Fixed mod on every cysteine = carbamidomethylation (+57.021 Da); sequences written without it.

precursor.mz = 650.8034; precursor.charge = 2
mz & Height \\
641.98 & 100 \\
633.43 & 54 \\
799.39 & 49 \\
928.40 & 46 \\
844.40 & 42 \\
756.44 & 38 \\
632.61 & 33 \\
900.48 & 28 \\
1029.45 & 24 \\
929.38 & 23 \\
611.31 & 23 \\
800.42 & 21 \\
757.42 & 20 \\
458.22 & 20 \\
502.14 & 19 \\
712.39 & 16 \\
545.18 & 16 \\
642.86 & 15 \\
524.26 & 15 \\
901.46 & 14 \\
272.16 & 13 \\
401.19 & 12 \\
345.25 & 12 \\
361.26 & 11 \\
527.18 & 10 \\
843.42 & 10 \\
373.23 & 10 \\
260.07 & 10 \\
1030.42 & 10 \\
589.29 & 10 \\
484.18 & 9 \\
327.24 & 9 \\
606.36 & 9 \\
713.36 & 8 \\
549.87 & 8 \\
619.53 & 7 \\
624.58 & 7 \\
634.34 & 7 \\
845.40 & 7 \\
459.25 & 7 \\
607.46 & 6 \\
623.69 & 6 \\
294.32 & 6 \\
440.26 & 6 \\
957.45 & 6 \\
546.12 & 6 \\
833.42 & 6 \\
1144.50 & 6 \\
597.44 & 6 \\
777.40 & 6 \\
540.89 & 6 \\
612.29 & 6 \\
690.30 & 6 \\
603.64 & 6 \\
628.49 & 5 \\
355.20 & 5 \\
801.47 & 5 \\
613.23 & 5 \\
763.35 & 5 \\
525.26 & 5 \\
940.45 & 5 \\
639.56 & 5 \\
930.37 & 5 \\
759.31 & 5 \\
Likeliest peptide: SDGLESTSYSVR
Confidence: very strong, 99%
Theoretical neutral mass: 1299.5943 Da | Mass error: -1.6 ppm | Cleavages seen: 8 of 11 | Protein's organism: Magallana gigas | Residues whose order the peaks leave open: S1-D2, S10-R12
Labelled peaks: y3 361.26, y4 524.26, y5 611.31, y6 712.39, y7 799.39, y8 928.40, y10^2+ 549.87, b3 260.07, b4 373.23, b5 502.14, b6 589.29, b7 690.30, b8 777.40, b9 940.45, b4-18 355.20, b5-18 484.18, b8-18 759.31, a4 345.25, precursor-18^2+ 641.98, y4 iso1 525.26, y5 iso1 612.29, y6 iso1 713.36, y7 iso1 800.42, y8 iso1 929.38

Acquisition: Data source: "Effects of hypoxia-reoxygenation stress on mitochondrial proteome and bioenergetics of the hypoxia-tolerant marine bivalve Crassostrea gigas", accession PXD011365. The sample is from Magallana gigas. Sample conditions: material: gill mitochondria; extract: phosphoprotein-enriched mitochondrial proteins. Proteins were subjected to digestion with trypsin. Fragmentation method: CID. Low-resolution MS/MS; allow 0.5 m/z on fragment masses.